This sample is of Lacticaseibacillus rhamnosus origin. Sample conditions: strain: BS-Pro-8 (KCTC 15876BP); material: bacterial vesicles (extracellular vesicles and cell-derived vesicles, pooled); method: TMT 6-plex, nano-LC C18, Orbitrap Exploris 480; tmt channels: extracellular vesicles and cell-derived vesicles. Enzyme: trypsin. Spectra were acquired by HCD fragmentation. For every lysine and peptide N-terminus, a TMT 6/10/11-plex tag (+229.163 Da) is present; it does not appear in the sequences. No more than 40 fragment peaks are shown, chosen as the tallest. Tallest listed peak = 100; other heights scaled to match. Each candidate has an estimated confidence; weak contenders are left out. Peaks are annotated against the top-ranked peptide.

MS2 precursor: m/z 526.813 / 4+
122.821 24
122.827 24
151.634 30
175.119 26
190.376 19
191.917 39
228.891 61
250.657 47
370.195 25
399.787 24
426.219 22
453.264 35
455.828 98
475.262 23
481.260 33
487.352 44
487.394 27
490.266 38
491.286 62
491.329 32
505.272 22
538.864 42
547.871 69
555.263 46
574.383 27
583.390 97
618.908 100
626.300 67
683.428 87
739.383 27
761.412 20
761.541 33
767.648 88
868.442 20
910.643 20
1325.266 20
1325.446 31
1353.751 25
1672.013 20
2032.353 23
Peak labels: y1 +R = 175.119, y3 +NH = 426.219, y4 +E = 555.263, y5 +A = 626.300, y6 +L = 739.383, y6²⁺ = 370.195, b4 = 910.643, b4²⁺ = 455.828, b6²⁺ +PS = 547.871, b7²⁺ +A = 583.390, b8²⁺ +A = 618.908, b9²⁺ +E = 683.428, b6-H2O²⁺ = 538.864, b7-H2O²⁺ = 574.383
Peptide: KPILPSAAELAENHR
Est. probability: 99%
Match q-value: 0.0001